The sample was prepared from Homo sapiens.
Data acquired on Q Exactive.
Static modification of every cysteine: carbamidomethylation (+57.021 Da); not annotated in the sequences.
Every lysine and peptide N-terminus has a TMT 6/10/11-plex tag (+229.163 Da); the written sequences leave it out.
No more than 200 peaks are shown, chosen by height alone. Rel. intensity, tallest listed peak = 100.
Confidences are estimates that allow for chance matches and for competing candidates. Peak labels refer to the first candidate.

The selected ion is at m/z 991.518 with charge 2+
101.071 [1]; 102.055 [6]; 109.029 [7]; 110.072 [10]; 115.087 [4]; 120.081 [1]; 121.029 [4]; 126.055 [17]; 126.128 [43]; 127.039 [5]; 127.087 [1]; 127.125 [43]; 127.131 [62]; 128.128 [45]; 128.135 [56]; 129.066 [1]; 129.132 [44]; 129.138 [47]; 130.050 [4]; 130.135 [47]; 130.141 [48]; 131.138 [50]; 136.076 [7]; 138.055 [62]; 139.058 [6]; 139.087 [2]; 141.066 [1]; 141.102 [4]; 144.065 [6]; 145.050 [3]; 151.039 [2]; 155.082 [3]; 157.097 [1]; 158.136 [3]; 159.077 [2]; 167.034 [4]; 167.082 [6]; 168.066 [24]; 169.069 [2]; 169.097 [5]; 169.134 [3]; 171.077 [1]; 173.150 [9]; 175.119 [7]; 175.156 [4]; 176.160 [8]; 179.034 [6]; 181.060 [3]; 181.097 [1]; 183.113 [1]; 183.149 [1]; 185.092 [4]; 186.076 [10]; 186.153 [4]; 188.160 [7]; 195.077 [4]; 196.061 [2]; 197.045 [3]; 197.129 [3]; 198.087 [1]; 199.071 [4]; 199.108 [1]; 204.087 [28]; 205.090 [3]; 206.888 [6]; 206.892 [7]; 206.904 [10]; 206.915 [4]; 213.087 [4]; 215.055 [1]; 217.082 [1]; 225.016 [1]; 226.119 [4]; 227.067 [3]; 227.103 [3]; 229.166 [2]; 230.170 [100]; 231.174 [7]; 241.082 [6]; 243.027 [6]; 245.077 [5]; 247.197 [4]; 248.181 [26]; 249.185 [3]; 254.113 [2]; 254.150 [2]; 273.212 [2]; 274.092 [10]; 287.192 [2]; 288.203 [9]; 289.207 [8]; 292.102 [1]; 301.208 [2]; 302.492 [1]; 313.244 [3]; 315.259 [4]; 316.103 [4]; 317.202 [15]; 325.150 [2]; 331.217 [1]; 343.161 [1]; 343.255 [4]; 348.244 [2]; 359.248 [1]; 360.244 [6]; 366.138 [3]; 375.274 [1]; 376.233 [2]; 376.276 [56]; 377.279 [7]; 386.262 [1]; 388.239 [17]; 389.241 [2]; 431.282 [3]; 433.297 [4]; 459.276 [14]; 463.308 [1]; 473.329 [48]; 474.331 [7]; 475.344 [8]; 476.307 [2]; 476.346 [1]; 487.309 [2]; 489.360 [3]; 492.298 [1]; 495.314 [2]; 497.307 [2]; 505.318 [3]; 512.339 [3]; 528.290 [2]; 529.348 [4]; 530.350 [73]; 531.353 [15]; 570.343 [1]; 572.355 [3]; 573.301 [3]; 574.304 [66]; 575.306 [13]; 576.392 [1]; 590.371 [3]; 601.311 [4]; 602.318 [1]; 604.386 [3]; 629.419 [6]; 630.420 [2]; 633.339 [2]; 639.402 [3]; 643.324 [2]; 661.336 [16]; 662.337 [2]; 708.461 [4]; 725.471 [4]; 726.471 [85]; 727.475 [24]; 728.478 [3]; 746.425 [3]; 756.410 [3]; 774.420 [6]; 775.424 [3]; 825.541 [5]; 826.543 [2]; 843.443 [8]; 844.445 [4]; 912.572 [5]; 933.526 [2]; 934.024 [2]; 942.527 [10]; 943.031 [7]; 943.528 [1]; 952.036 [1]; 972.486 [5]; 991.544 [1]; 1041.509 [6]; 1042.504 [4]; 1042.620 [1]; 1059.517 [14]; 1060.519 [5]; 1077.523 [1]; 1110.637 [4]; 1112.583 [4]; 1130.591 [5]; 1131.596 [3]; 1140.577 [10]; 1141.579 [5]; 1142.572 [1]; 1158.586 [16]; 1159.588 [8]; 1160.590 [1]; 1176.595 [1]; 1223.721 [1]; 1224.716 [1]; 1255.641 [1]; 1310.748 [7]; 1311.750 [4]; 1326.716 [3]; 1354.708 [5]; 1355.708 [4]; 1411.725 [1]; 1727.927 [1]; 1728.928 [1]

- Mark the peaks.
  102.055,imm(E)
126.128,tag reporter
127.087,int(GP-CO)
127.125,tag reporter
127.131,tag reporter
128.128,tag reporter
128.135,tag reporter
129.132,tag reporter
129.138,tag reporter
130.135,tag reporter
130.141,tag reporter
131.138,tag reporter
155.082,int(GP)
157.097,int(VG)
169.134,int(VP-CO)
197.129,int(VP)
199.071,int(ES-H2O)
217.082,int(ES)
230.170,tag ion
231.174,tag ion M+1
254.150,int(PVG)
317.202,b(1)
359.248,y(1)-NH3
360.244,a(2)
376.276,y(1)
377.279,y(1) M+1
388.239,b(2)
389.241,b(2) M+1
431.282,a(3)
459.276,b(3)
473.329,y(2)
474.331,y(2) M+1
512.339,y(3)-H2O
530.350,y(3)
531.353,y(3) M+1
574.304,b(4)
575.306,b(4) M+1
629.419,y(4)
630.420,y(4) M+1
633.339,a(5)
643.324,b(5)-H2O
661.336,b(5)
662.337,b(5) M+1
726.471,y(5)
727.475,y(5) M+1
728.478,y(5) M+2
746.425,a(6)
756.410,b(6)-H2O
774.420,b(6)
775.424,b(6) M+1
825.541,y(6)
826.543,y(6) M+1
843.443,b(7)-H3PO4
844.445,b(7)-H3PO4 M+1
912.572,y(7)
942.527,p-H3PO4²⁺
943.031,p-H3PO4²⁺ M+1
943.528,p-H3PO4²⁺ M+2
972.486,b(8)-H3PO4
1059.517,b(9)-H3PO4
1060.519,b(9)-H3PO4 M+1
1110.637,y(9)-H3PO4
1158.586,b(10)-H3PO4
1159.588,b(10)-H3PO4 M+1
1160.590,b(10)-H3PO4 M+2
1223.721,y(10)-H3PO4
1224.716,y(10)-H3PO4 M+1
1255.641,b(11)-H3PO4
1310.748,y(11)-H3PO4
1311.750,y(11)-H3PO4 M+1
1354.708,b(12)-H3PO4
1355.708,b(12)-H3PO4 M+1
1411.725,b(13)-H3PO4

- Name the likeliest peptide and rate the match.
  SAADSIS(+79.97)ESVPVGPK 0.95

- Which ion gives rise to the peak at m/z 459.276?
  Assignment for m/z 459.276: b(3), i.e. the first 3 residues (SAA), charge 1+.

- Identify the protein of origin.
  Ubiquitin carboxyl-terminal hydrolase 5 (USP5, P45974), residues 779 to 793.